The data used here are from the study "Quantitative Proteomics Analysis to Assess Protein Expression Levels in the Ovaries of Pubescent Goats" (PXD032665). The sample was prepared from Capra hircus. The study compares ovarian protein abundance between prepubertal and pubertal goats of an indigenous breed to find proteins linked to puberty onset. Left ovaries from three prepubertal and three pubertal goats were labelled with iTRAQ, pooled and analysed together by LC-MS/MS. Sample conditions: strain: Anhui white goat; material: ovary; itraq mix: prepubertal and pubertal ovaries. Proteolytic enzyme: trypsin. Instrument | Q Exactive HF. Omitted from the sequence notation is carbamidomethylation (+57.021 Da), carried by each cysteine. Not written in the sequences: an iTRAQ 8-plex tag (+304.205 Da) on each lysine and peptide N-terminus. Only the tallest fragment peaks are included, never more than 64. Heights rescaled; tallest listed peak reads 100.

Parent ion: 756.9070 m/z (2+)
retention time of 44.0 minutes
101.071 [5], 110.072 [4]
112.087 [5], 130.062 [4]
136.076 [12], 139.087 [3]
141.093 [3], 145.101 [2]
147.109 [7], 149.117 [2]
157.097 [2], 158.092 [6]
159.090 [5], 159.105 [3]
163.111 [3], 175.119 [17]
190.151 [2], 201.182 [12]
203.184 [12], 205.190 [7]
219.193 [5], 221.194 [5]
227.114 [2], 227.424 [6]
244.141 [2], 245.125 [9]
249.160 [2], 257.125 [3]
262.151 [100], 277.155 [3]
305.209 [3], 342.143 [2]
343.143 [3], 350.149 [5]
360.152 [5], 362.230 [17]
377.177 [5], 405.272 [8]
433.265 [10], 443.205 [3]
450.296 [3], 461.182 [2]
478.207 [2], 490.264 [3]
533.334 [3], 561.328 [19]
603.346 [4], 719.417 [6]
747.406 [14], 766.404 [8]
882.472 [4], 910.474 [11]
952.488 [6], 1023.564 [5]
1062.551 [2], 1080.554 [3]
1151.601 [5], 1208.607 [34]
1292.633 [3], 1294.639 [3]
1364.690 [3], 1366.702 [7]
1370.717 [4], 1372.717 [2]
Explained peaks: y2 = 262.151; b3 = 561.328; b1 = 362.230; y1 = 175.119; b4 = 747.406; imm(Y) = 136.076; b5 = 910.474; b2 = 433.265; y2-17 = 245.125; y6 = 766.404; a2 = 405.272; a4 = 719.417; y7 = 952.488; y1-17 = 158.092; imm(W) = 159.090; imm(Q) = 101.071; y9 = 1151.601; b6 = 1023.564; int. WY = 350.149; y3 = 377.177; y3-17 = 360.152; imm(R-17) = 112.087; a5 = 882.472; y5 = 603.346; a3 = 533.334; y8 = 1080.554; int. YL = 277.155; y4 = 490.264; int. QWY = 478.207; int. YL-28 = 249.160; y8-18 = 1062.551; y2-18 = 244.141
Match: GAQWYLIDSR
Match confidence: 99%
PTMs: only the fixed ones; Chemical formula: C62[13C]7H105N18[15N]O19; Monoisotopic mass: 1511.8039 Da; Backbone bonds with an ion: 9 of 9; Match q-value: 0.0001; Measured neutral mass: 1511.799 Da